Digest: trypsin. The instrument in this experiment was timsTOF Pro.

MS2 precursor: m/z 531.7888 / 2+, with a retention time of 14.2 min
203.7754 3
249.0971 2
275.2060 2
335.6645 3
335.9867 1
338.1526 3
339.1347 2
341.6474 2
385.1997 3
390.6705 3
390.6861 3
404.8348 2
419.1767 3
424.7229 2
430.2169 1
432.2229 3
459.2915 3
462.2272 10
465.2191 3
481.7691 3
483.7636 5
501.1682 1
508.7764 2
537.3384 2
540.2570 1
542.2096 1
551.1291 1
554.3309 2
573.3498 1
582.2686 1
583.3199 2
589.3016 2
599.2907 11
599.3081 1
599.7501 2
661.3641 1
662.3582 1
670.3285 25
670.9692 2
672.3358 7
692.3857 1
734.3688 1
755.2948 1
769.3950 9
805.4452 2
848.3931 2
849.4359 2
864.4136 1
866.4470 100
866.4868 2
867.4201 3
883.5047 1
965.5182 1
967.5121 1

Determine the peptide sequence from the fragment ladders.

From precursor m/z 531.7888 and charge 2+, the neutral mass comes to 1061.563 Da.

y series, C-terminal end first, starting from the mass of water plus a proton (19.018):
y? 462.2272: +443.2094 = a gap that this step does not resolve
y? 599.2907: +137.0635 = H
y? 670.3285: +71.0378 = A
y? 769.3950: +99.0665 = V
y? 866.4470: +97.0520 = P
y? 965.5182: +99.0712 = V
MH+ - last y ion: 97.05 = P

The steps fix PVPVAH[gap 443.2094], where a mass stands for residues that they leave open.

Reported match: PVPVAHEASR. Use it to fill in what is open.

443.2094 Da is EASR, whose residues add up to 443.213.
Whole peptide: calculated 1061.562 Da, measured 1061.563.

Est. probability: 99%
Marked peaks:
y(6)^2+: 335.6645
y(7)^2+: 385.1997
y(8)-18^2+: 424.7229
y(4): 462.2272
y(5)-17: 582.2686
y(5): 599.2907
y(6): 670.3285
y(7): 769.3950
y(8)-17: 849.4359
y(8): 866.4470
y(9): 965.5182